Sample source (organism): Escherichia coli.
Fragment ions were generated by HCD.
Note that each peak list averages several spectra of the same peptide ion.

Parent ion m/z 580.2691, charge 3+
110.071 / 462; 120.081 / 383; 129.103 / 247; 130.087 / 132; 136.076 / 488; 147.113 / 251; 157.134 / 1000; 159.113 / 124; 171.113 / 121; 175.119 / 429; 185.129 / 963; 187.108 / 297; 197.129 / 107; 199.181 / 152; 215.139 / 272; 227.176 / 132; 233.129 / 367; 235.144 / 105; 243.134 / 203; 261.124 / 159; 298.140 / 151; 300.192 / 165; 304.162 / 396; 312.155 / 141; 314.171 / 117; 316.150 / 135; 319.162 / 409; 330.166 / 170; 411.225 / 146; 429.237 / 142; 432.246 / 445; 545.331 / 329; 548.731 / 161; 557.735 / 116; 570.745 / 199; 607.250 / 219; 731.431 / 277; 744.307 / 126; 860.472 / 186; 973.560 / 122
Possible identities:
- PYVM[Oxidation]LFDLHGMDER (confidence 90%)
Monoisotopic mass: 1737.7855 Da
Protein: NADH-quinone oxidoreductase subunit C/D (nuoC, P33599)
Location: 66-79
Stretches of unproven order: P1-Y2, V3-L8, G10-D12
Ions assigned:
110.071 / 462 "Imm-H"; 120.081 / 383 "Imm-F"; 129.103 / 247 "?"; 130.087 / 132 "?"; 136.076 / 488 "Imm-Y"; 147.113 / 251 "?"; 157.134 / 1000 "?"; 159.113 / 124 "?"; 171.113 / 121 "?"; 175.119 / 429 "y1"; 185.129 / 963 "?"; 187.108 / 297 "?"; 197.129 / 107 "?"; 199.181 / 152 "?"; 215.139 / 272 "?"; 227.176 / 132 "?"; 233.129 / 367 "a2"; 235.144 / 105 "?"; 243.134 / 203 "?"; 261.124 / 159 "b2"; 298.140 / 151 "?"; 300.192 / 165 "?"; 304.162 / 396 "y2"; 312.155 / 141 "?"; 314.171 / 117 "?"; 316.150 / 135 "?"; 319.162 / 409 "?"; 330.166 / 170 "?"; 411.225 / 146 "?"; 429.237 / 142 "?"; 432.246 / 445 "?"; 545.331 / 329 "?"; 548.731 / 161 "?"; 557.735 / 116 "?"; 570.745 / 199 "?"; 607.250 / 219 "y5"; 731.431 / 277 "?"; 744.307 / 126 "y6"; 860.472 / 186 "?"; 973.560 / 122 "?"